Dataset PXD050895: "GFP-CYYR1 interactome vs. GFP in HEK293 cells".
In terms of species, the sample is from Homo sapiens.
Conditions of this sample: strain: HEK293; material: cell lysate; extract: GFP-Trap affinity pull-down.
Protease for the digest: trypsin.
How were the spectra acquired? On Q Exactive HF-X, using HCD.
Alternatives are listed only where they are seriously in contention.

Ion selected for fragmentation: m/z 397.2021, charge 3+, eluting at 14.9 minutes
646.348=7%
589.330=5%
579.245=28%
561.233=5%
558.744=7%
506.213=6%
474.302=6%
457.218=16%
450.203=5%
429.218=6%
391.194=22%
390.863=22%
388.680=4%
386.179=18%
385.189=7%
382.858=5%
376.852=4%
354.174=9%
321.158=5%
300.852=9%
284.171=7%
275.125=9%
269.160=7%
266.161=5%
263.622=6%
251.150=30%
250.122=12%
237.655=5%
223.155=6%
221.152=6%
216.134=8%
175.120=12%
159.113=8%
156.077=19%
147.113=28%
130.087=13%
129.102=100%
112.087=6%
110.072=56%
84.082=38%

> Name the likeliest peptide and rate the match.
1. RDNASGDAAKGK (high)

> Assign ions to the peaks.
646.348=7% y7+
589.330=5% y6+
579.245=28% ?
561.233=5% ?
558.744=7% ?
506.213=6% ?
474.302=6% y5+
457.218=16% b4+
450.203=5% ?
429.218=6% a4+
391.194=22% precursor-H2O+++
390.863=22% ?
388.680=4% ?
386.179=18% b3+
385.189=7% ?
382.858=5% ?
376.852=4% ?
354.174=9% ?
321.158=5% ?
300.852=9% ?
284.171=7% ?
275.125=9% ?
269.160=7% ?
266.161=5% ?
263.622=6% b5-H2O++
251.150=30% ?
250.122=12% ?
237.655=5% y5++
223.155=6% ?
221.152=6% ?
216.134=8% ?
175.120=12% ?
159.113=8% ?
156.077=19% ?
147.113=28% y1+
130.087=13% y1-NH3+
129.102=100% y1-H2O+
112.087=6% immonium R-NH3
110.072=56% ?
84.082=38% immonium K-NH3

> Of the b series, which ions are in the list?
b3 and b4.

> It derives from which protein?
Egl nine homolog 1 (EGLN1, Q9GZT9), residues 100 to 111.

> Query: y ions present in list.
y1, y5, y6 and y7.